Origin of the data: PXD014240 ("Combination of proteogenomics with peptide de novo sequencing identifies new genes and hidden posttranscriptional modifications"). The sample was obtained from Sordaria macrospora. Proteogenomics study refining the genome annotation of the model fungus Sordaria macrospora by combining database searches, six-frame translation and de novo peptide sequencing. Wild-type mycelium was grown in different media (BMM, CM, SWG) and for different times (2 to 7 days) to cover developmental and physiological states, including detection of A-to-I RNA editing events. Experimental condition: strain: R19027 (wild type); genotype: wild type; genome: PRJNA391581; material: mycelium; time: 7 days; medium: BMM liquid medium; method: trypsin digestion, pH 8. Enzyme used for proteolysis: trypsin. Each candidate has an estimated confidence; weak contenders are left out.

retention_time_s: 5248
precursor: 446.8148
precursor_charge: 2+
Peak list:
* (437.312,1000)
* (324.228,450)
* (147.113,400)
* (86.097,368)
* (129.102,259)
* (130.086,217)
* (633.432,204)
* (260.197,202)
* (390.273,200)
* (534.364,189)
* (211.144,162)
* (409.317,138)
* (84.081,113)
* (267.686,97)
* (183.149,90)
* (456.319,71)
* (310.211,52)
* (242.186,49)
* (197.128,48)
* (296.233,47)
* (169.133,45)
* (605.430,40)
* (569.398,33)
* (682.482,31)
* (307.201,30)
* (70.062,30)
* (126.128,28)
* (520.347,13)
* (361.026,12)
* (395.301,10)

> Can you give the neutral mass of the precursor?
Computed: 891.615 Da. Method: (m/z − 1.00728) × 2.

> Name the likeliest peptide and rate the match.
PIILPVLK
Confidence: very strong
Also possible: none

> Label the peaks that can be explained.
84.081 → Imm-K-NH3
86.097 → Imm-L/I
129.102 → y1-H2O
130.086 → y1-NH3
147.113 → y1
169.133 → internal PV-CO
183.149 → a2
197.128 → internal PV
211.144 → b2
242.186 → y2-H2O
260.197 → y2
296.233 → a3
310.211 → internal LPV
324.228 → b3
409.317 → a4
437.312 → b4
456.319 → y4
534.364 → b5
569.398 → y5
633.432 → b6
682.482 → y6

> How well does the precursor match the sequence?
We calculate m/z 446.8151, so the error is -0.8 ppm.

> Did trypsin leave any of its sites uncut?
No site was missed.

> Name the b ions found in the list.
b2, b3, b4, b5 and b6.